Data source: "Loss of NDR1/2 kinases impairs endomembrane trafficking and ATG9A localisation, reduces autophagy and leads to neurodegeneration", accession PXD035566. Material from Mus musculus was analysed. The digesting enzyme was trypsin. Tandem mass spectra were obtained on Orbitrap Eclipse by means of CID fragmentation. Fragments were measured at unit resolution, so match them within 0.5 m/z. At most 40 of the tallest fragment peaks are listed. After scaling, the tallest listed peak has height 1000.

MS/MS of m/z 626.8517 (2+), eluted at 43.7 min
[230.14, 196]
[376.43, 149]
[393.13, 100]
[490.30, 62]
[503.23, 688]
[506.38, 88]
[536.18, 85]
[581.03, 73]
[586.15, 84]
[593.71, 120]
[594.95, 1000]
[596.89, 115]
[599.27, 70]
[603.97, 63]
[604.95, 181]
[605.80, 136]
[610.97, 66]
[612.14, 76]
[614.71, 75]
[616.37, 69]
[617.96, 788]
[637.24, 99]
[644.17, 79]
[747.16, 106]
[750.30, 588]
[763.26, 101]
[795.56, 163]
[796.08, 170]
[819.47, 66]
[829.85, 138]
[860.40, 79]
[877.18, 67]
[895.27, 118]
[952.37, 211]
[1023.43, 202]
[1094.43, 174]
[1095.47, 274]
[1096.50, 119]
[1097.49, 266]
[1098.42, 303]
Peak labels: b3 = 503.23, y2 = 536.18, b4-NH3 = 599.27, b4 = 616.37, p-H2O++ = 617.96, y3 = 637.24, y4 = 750.30, b6-NH3 = 860.40, b6 = 877.18, y6 = 952.37
Suggested sequence: [TMT6plex]-ASDLTC[Carbamidomethyl]K[TMT6plex] (99%)
Elemental formula: C47[13C]8H95N11[15N]2O17S; Error: -0.8 ppm; Explained intensity: 36%; Bond coverage: 5 of 6; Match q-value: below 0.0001; Protein: Probable proline--tRNA ligase, mitochondrial (Pars2, Q8CFI5); Position in protein: 63-69